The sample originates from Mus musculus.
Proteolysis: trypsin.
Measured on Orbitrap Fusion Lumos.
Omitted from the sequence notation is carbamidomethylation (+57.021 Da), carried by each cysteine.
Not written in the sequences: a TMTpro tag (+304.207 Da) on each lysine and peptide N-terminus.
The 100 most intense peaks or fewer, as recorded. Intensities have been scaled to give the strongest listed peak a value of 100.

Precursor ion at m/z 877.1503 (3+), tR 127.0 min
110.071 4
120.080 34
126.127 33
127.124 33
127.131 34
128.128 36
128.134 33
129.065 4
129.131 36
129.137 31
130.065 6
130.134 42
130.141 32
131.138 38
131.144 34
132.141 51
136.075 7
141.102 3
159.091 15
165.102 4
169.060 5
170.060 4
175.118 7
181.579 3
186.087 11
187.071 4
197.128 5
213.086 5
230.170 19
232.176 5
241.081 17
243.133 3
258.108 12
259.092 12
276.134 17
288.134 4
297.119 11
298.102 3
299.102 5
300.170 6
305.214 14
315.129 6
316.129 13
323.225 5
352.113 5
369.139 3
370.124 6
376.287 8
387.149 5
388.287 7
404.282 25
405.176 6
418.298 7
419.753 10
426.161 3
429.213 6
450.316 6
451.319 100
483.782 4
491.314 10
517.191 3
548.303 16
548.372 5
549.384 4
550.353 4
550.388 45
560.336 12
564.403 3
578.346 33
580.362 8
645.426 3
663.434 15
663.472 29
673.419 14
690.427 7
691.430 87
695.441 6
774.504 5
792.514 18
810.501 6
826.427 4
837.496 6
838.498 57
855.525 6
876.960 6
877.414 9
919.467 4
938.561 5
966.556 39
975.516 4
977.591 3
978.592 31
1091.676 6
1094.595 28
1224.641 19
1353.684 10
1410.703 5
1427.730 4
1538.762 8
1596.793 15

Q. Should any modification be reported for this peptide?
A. No, there is none to report.

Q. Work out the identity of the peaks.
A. 451.319 y1 +K, 550.388 y2 +V, 663.472 y3 +L, 792.514 y4 +E, 978.592 y5 +W, 1091.676 y6 +I, 404.282 b1 +V, 491.314 b2 +S, 578.346 b3 +S, 691.430 b4 +I, 838.498 b5 +F, 966.556 b6 +Q, 1224.641 b8 +EE, 1353.684 b9 +E, 1410.703 b10 +G, 1538.762 b11 +Q, 774.504 y4-H2O, 560.336 b3-H2O, 673.419 b4-H2O, 376.287 a1, 550.353 a3, 663.434 a4, 810.501 a5, 938.561 a6, 169.060 internal EG-H2O, 186.087 internal GQ, 187.071 internal EG, 241.081 internal EE-H2O, 243.133 internal EL, 258.108 internal QE, 259.092 internal EE, 276.134 internal FQ, 288.134 internal WE-CO, 297.119 internal EGQ-H2O, 300.170 internal IW, 315.129 internal EGQ, 316.129 internal WE, 369.139 internal QEE-H2O, 387.149 internal QEE, 405.176 internal FQE, 429.213 internal IWE, 120.080 Imm-F, 159.091 Imm-W, 305.214 whole tag, 126.127 reporter, 127.124 reporter, 127.131 reporter, 128.128 reporter, 128.134 reporter, 129.131 reporter, 129.137 reporter, 130.134 reporter, 130.141 reporter, 131.138 reporter, 131.144 reporter, 132.141 reporter

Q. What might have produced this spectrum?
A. VSSIFQEEEGQIWELVK
Estimated probability: 99%

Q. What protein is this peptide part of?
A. Nestin (Nes, Q6P5H2), residues 483 to 499.

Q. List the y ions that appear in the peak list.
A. y1, y2, y3, y4, y5 and y6.

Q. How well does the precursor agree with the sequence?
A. The mass error is -0.2 ppm, as the calculated m/z is 877.1505.

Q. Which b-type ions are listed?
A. b1, b2, b3, b4, b5, b6, b8, b9, b10 and b11.